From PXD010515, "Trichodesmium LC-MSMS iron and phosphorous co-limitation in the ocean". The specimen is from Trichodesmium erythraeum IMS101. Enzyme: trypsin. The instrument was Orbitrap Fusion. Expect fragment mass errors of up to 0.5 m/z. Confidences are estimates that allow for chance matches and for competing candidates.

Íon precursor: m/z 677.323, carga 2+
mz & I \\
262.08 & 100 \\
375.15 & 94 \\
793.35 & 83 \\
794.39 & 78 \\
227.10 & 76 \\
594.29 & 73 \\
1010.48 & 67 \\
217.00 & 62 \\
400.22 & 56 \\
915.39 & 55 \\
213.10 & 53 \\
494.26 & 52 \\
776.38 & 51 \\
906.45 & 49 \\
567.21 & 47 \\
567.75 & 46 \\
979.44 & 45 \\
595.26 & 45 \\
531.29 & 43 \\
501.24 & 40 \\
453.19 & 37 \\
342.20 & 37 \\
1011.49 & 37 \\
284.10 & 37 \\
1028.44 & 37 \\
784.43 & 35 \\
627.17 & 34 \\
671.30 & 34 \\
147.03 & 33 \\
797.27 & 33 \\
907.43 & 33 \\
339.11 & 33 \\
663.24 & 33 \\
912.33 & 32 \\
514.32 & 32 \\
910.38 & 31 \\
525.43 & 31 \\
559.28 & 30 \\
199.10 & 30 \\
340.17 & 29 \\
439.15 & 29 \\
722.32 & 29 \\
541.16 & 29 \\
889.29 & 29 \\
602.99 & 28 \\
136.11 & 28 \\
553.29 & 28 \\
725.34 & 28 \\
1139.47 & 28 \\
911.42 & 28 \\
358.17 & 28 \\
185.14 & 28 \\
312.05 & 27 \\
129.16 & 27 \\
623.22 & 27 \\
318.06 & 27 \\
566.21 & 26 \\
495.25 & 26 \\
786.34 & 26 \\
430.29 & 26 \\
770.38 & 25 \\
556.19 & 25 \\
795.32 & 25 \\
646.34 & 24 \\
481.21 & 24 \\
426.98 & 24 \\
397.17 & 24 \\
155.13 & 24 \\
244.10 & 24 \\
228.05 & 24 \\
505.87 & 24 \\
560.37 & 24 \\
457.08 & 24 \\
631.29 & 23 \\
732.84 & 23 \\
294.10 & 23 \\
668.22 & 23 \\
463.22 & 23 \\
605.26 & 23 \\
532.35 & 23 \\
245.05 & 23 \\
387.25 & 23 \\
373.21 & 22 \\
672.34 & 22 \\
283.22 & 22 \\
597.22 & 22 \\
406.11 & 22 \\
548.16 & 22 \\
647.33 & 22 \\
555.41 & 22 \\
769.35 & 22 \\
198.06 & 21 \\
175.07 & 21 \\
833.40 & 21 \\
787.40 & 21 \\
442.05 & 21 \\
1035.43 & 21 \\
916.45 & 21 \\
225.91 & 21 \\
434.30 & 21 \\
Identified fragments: 147.03 -> y1 +K | 494.26 -> y4 +SM(ox)I | 623.22 -> y5 +E | 722.32 -> y6 +V | 979.44 -> y8 +EQ | 262.08 -> b2 +M(ox)N | 375.15 -> b3 +L | 129.16 -> y1-H2O | 605.26 -> y5-H2O | 833.40 -> y7-NH3 | 244.10 -> b2-H2O | 358.17 -> b3-NH3 | 668.22 -> prec-H2O++
Top candidate: M(ox)NLEQVESM(ox)IK (high, 90%)
Chemical formula: C55H96N14O21S2 | Calculated monoisotopic mass: 1352.6316 Da | Bonds covered: 6 of 10 | Protein: BolA-like protein (Tery_0678, Q118F9) | Location: 1-11 | Neutral mass: 1352.631 Da | Order not fixed by the main ion series: M1-N2, E4-Q5, S8-I10